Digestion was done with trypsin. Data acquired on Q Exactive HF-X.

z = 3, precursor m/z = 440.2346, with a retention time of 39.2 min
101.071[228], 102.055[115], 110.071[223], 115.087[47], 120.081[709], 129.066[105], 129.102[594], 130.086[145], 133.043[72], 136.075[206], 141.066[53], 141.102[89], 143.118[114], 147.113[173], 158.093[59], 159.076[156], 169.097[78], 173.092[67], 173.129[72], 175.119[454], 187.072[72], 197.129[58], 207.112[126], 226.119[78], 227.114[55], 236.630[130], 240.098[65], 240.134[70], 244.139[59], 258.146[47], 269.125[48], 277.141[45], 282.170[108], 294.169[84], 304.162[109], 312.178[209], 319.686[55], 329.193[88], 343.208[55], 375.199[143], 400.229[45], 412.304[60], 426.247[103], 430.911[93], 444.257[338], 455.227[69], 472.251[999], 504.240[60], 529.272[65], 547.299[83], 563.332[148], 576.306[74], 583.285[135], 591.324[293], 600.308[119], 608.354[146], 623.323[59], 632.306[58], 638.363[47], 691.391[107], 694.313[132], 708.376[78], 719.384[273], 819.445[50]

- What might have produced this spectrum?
  1) SRVTFQQPAER (almost certain, 99%)

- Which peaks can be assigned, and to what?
  imm Q at 101.07, imm E at 102.06, imm F at 120.08, int PA-CO at 141.10, y(1)-NH3 at 158.09, int PA at 169.10, y(1) at 175.12, int QP at 226.12, b(2)-NH3 at 227.11, y(4)++ at 236.63, b(2) at 244.14, y(2) at 304.16, b(3) at 343.21, y(3) at 375.20, b(4)-H2O at 426.25, b(4) at 444.26, y(4)-NH3 at 455.23, y(4) at 472.25, y(9)-H2O++ at 529.27, a(5) at 563.33, y(5)-NH3 at 583.29, b(5) at 591.32, y(5) at 600.31, a(6) at 691.39, b(6) at 719.38

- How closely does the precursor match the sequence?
  Calculated m/z: 440.2336; error: +2.3 ppm.

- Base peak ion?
  It is y(4) at m/z 472.251: the last 4 residues (PAER), charge 1+.

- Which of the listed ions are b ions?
  b2, b3, b4, b5 and b6.